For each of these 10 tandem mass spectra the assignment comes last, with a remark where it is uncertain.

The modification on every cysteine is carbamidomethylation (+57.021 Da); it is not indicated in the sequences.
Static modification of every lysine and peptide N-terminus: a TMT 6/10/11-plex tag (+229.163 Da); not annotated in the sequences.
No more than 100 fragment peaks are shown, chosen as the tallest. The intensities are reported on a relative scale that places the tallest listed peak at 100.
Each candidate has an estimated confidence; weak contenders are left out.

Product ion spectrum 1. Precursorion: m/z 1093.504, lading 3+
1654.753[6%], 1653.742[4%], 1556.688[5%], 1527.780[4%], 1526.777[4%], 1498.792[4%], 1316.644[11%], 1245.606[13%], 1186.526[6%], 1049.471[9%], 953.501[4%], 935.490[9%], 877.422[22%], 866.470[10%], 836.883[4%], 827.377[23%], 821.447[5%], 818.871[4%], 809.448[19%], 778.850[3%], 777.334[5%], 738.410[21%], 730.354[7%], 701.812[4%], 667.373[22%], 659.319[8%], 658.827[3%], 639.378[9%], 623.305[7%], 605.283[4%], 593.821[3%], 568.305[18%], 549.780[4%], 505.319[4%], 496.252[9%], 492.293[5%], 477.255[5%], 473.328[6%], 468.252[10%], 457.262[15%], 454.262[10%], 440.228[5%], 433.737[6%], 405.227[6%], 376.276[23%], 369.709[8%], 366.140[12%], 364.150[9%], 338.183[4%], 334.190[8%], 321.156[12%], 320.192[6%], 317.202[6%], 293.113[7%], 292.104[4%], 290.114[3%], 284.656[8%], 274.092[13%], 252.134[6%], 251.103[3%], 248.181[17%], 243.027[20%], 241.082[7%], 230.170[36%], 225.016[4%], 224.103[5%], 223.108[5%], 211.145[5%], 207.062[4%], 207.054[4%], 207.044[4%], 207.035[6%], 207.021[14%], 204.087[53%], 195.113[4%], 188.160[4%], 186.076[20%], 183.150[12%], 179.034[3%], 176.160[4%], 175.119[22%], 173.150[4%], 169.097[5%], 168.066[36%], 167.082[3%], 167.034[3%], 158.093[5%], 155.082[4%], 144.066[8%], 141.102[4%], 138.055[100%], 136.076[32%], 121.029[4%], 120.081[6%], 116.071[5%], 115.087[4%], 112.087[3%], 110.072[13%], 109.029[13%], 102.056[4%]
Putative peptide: SHNVAAGSYEAPLPPGS[Phospho]FHGDFAYGTYR with an M+1 precursor
Conf.: very high
Monoisotopic mass: 3276.4869 Da
Explained intensity: 53%
Source protein: Protein transport protein Sec16A (SEC16A, O15027)
Organism: Homo sapiens
Fragment assignments: 175.119 y1, 338.183 y2, 496.252 y4, 659.319 y5, 730.354 y6, 877.422 y7, 1049.471 y9, 1186.526 y10, 317.202 b1, 454.262 b2, 568.305 b3, 284.656 b3++, 667.373 b4, 334.190 b4++, 738.410 b5, 369.709 b5++, 809.448 b6, 405.227 b6++, 866.470 b7, 433.737 b7++, 953.501 b8, 477.255 b8++, 1245.606 b10, 623.305 b10++, 1316.644 b11, 658.827 b11++, 1526.777 b13, 158.093 y1-NH3, 321.156 y2-NH3, 701.812 y12-H3PO4++, 1556.688 y14-H3PO4, 778.850 y14-H3PO4++, 1653.742 y15-H3PO4, 827.377 y15-H3PO4++, 935.490 b8-H2O, 468.252 b8-H2O++, 549.780 b9-H2O++, 639.378 a4, 1498.792 a13, 141.102 int AP-CO, 155.082 int PG, 169.097 int AP, 183.150 int PL-CO, 195.113 int PP, 211.145 int PL, 223.108 int SY-CO, 251.103 int SY, 252.134 int PPG, 293.113 int YE, 364.150 int YEA, 102.056 immonium E, 110.072 immonium H, 112.087 immonium R-NH3, 120.081 immonium F, 136.076 immonium Y, 230.170 intact tag, 1527.780 b13 13C, 1654.753 y15-H3PO4 13C

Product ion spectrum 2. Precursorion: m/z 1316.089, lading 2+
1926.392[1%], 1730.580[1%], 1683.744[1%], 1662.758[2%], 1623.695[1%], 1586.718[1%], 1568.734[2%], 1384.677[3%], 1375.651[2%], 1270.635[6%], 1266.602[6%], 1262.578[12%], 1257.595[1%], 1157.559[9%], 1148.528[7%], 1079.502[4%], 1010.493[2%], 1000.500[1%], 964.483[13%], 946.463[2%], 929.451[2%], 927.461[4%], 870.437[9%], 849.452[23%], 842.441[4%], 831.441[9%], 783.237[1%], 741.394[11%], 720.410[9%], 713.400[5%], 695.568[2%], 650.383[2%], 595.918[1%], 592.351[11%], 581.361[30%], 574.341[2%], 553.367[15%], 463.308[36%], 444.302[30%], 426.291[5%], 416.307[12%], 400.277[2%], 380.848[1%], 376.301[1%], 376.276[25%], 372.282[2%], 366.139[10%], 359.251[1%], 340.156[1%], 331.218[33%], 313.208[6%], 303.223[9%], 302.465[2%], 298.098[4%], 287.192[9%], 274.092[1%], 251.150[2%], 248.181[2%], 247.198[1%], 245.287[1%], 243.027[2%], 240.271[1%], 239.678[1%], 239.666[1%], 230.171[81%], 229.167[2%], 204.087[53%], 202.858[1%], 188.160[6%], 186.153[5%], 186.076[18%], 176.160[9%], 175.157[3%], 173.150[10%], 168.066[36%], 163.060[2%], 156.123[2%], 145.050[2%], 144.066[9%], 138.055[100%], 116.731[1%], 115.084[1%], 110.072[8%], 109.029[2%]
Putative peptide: TLHCEGTEINS[Phospho]DDEQESK with an M+1 precursor
Conf.: very high
Monoisotopic mass: 2629.1621 Da
Explained intensity: 57%
Source protein: Condensin complex subunit 3 (NCAPG, Q9BPX3)
Organism: Homo sapiens
Fragment assignments: 376.276 y1, 463.308 y2, 592.351 y3, 720.410 y4, 849.452 y5, 964.483 y6, 1079.502 y7, 331.218 b1, 444.302 b2, 581.361 b3, 741.394 b4, 870.437 b5, 927.461 b6, 1270.635 b9, 1384.677 b10, 359.251 y1-NH3, 574.341 y3-H2O, 831.441 y5-H2O, 946.463 y6-H2O, 1148.528 y8-H3PO4, 1262.578 y9-H3PO4, 1375.651 y10-H3PO4, 1662.758 y13-H3PO4, 426.291 b2-H2O, 1010.493 b7-H2O, 1568.734 b12-H3PO4, 1683.744 b13-H3PO4, 303.223 a1, 416.307 a2, 553.367 a3, 713.400 a4, 842.441 a5, 1266.602 precursor-H3PO4++, 251.150 int LH, 298.098 int HC, 110.072 immonium H, 230.171 intact tag

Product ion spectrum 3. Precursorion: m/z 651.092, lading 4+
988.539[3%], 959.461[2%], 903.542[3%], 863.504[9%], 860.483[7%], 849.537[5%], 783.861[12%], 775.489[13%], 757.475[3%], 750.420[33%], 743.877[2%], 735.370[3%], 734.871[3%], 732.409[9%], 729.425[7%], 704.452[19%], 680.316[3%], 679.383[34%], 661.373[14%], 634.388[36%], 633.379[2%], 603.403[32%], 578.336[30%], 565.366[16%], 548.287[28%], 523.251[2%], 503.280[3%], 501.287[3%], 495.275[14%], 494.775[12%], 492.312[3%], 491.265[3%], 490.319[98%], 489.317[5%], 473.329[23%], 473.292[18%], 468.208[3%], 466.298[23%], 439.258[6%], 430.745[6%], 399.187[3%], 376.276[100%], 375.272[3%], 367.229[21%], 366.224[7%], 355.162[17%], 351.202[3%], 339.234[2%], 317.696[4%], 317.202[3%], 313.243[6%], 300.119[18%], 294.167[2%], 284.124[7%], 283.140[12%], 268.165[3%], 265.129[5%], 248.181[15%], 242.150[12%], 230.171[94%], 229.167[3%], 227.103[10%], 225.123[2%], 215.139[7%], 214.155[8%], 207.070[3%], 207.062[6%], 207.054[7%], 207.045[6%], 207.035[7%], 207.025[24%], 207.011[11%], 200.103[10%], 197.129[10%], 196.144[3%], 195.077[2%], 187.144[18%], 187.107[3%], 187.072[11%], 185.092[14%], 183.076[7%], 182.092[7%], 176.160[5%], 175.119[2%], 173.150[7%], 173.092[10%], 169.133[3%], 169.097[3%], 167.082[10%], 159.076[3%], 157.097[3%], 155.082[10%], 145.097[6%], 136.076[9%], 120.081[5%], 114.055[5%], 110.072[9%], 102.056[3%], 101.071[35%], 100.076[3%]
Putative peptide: no confident match

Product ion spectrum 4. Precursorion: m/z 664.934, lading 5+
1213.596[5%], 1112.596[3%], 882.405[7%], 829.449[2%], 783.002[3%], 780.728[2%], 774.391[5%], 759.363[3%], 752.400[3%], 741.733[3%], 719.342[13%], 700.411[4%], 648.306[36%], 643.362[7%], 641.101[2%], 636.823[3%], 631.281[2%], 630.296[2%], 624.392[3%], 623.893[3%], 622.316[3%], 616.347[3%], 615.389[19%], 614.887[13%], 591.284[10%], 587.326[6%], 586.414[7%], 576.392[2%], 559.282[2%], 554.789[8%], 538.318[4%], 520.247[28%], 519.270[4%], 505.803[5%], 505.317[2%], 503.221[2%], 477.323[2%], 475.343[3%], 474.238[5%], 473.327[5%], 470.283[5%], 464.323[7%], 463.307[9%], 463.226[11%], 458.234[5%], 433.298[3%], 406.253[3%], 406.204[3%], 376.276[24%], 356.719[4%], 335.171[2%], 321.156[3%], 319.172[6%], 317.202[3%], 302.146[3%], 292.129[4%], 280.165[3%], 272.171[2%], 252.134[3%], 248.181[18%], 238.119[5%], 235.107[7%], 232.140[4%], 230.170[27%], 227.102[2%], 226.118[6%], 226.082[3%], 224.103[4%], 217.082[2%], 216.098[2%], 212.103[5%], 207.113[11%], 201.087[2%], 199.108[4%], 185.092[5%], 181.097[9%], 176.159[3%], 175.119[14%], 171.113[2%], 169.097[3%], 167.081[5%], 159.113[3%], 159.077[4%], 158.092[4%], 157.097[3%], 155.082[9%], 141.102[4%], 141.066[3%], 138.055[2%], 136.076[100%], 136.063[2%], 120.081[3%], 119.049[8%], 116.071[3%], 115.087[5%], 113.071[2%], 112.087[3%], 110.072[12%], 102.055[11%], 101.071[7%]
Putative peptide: unassigned

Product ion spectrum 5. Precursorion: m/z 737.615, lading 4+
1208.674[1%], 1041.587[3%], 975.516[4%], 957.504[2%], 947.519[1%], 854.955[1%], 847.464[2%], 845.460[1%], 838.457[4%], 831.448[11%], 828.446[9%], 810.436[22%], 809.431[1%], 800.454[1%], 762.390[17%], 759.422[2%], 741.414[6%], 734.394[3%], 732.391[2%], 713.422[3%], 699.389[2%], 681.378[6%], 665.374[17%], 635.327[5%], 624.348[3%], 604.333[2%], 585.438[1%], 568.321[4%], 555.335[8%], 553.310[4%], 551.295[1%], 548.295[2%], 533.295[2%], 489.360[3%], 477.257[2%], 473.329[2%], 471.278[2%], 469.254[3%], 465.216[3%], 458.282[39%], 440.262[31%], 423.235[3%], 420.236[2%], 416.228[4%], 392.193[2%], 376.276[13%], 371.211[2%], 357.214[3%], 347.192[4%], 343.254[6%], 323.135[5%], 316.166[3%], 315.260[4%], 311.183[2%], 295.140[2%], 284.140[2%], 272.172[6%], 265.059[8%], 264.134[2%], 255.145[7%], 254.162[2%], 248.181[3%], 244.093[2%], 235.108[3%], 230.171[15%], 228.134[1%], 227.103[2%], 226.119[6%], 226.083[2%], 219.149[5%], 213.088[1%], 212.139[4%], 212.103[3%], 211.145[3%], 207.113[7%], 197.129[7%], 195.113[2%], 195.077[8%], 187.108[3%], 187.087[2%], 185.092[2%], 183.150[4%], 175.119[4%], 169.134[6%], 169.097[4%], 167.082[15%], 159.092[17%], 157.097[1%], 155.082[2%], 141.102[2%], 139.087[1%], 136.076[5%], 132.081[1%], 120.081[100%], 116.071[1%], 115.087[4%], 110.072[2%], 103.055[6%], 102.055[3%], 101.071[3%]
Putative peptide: none found

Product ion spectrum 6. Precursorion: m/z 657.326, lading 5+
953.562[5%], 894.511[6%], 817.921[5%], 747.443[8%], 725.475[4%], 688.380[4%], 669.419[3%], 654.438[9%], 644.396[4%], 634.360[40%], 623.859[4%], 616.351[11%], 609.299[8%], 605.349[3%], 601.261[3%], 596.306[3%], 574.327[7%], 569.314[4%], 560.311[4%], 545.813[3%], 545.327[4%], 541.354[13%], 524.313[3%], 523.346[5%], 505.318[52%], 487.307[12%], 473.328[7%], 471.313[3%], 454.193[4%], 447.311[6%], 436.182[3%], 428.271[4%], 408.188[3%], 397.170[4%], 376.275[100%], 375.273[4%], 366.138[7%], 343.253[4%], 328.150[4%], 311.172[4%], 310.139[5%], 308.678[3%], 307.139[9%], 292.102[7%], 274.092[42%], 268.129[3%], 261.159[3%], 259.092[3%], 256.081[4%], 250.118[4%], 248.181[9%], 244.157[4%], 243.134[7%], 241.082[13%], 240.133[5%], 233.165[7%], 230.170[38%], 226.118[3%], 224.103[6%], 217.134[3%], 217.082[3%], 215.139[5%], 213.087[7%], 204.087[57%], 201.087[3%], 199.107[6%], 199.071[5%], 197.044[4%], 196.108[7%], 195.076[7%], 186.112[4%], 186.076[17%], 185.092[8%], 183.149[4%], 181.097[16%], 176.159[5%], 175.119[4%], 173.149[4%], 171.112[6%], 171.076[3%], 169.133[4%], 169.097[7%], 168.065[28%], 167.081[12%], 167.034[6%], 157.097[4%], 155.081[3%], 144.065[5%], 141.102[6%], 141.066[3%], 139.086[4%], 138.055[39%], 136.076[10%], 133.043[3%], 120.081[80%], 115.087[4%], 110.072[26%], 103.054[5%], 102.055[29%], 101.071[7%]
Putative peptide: no peptide assigned

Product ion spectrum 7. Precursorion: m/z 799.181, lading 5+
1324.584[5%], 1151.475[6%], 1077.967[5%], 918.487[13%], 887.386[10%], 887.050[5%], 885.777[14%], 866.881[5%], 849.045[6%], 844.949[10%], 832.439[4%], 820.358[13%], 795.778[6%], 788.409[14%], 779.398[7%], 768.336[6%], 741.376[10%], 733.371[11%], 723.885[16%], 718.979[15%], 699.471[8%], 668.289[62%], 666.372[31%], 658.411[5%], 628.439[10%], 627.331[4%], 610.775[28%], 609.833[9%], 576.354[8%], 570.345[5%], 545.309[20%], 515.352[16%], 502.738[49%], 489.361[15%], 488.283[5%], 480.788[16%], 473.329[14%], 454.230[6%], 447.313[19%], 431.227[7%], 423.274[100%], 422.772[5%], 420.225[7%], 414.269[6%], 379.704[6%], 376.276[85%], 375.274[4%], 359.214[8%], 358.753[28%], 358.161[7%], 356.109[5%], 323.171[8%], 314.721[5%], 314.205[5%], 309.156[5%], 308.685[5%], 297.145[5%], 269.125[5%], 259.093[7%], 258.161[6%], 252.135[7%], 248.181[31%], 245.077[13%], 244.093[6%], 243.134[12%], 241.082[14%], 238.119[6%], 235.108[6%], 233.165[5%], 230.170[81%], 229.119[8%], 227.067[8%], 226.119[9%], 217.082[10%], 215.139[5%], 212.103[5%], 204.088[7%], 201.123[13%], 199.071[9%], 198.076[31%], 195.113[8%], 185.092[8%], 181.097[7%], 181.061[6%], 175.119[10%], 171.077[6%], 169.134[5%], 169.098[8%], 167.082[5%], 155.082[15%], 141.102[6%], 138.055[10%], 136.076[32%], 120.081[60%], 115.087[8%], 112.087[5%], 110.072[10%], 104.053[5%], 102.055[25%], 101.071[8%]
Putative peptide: ERENMDTDDERQYQDFLEDLEEDEAIRK with an M+2 precursor
Conf.: very high
Monoisotopic mass: 3988.8638 Da
Explained intensity: 69%
Source protein: 60S ribosomal export protein NMD3 (NMD3, Q96D46)
Organism: Homo sapiens
Fragment assignments: 376.276 y1, 358.753 y4++, 423.274 y5++, 480.788 y6++, 545.309 y7++, 609.833 y8++, 666.372 y9++, 723.885 y10++, 788.409 y11++, 844.949 y12++, 918.487 y13++, 885.777 y19+++, 359.214 b1, 258.161 b2++, 379.704 b4++, 502.738 b6++, 610.775 b8++, 668.289 b9++, 1077.967 b15++, 718.979 b15+++, 887.050 b19+++, 515.352 y2-NH3, 628.439 y3-NH3, 314.721 y3-NH3++, 699.471 y4-NH3, 414.269 y5-H2O++, 779.398 y11-H2O++, 627.331 b3-NH3, 741.376 b4-NH3, 199.071 int DT-H2O, 201.123 int DL-CO, 215.139 int LE-CO, 217.082 int DT, 227.067 int DE-H2O, 229.119 int DL, 241.082 int EE-H2O, 243.134 int LE, 244.093 int EN, 245.077 int DE, 259.093 int EE, 358.161 int LED, 101.071 immonium Q, 102.055 immonium E, 104.053 immonium M, 112.087 immonium R-NH3, 120.081 immonium F, 136.076 immonium Y, 230.170 intact tag, 887.386 b19+++ 13C

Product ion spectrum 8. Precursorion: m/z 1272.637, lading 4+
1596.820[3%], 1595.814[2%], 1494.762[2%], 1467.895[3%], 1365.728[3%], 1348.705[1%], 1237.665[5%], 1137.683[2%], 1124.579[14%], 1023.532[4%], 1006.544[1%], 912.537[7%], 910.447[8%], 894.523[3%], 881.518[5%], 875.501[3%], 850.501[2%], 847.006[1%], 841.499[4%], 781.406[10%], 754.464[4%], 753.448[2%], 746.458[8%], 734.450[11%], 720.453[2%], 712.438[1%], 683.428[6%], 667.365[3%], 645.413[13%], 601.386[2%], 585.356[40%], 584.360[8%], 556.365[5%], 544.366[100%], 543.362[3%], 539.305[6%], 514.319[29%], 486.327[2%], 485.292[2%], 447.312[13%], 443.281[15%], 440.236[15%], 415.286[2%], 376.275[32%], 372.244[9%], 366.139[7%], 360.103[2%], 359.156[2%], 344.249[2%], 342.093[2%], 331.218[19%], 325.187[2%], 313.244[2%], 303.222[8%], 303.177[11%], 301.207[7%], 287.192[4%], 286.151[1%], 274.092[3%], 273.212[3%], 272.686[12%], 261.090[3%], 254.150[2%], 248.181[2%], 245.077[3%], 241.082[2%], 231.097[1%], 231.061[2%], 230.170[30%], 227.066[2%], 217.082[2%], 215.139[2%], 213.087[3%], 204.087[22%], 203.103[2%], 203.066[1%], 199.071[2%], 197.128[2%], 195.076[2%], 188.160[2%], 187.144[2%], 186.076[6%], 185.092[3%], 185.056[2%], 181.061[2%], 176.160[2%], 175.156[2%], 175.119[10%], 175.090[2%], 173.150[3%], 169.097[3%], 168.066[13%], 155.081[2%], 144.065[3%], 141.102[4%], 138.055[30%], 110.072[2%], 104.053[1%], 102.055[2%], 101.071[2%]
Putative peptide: not identified

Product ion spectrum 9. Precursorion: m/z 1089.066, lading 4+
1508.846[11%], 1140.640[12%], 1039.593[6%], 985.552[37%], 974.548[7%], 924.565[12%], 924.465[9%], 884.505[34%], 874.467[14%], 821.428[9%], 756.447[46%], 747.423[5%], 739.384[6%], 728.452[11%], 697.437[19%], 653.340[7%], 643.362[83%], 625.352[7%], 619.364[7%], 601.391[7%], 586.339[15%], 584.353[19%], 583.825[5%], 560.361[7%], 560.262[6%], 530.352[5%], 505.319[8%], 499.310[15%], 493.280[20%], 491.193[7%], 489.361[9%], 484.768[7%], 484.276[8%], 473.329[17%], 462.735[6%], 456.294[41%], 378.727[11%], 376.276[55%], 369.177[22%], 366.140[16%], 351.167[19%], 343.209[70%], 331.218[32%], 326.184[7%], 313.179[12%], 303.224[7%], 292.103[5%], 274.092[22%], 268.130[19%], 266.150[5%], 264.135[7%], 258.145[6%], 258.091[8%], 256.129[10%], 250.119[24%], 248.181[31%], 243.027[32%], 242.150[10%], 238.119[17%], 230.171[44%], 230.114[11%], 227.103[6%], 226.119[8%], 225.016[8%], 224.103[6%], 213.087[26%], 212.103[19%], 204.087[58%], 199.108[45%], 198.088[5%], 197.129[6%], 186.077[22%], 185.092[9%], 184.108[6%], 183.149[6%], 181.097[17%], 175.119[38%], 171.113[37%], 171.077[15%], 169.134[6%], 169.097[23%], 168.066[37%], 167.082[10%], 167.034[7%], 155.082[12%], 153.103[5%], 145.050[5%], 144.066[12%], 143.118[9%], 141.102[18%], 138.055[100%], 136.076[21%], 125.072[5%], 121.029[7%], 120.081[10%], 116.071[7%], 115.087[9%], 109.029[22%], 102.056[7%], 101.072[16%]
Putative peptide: no confident match

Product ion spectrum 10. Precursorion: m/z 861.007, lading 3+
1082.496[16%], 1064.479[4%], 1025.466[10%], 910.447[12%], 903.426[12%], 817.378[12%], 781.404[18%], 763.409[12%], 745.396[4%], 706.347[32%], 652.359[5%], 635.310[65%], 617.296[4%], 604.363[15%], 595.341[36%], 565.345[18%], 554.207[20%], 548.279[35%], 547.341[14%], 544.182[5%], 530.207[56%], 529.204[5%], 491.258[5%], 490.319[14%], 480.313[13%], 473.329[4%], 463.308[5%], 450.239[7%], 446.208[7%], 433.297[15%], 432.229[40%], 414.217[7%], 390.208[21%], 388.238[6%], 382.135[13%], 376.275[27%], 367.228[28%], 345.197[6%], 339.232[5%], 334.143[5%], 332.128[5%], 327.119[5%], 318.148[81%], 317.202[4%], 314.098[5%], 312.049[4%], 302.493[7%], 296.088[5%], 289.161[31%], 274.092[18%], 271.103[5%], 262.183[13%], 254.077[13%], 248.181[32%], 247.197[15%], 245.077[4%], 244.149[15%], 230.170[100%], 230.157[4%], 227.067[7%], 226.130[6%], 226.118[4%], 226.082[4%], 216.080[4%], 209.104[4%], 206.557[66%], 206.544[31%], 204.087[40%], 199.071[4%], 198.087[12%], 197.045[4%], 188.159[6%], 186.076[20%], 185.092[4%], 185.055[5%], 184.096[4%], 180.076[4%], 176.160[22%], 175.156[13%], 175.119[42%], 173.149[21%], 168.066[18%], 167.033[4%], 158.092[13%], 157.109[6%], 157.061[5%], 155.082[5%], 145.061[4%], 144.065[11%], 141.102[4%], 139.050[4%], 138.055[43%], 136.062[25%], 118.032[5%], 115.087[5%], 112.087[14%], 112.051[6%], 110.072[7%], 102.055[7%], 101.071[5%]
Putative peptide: unidentified

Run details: Source organism: Homo sapiens. The study examines how estrogen signaling in breast cancer cells acts upstream and downstream of mTORC1 by comparing phosphoproteomes of cells treated with estrogen alone or with estrogen plus the mTOR inhibitor rapamycin. The samples were TMT-labelled and pooled, and each run holds all conditions mixed. Analysis was carried out on Q Exactive.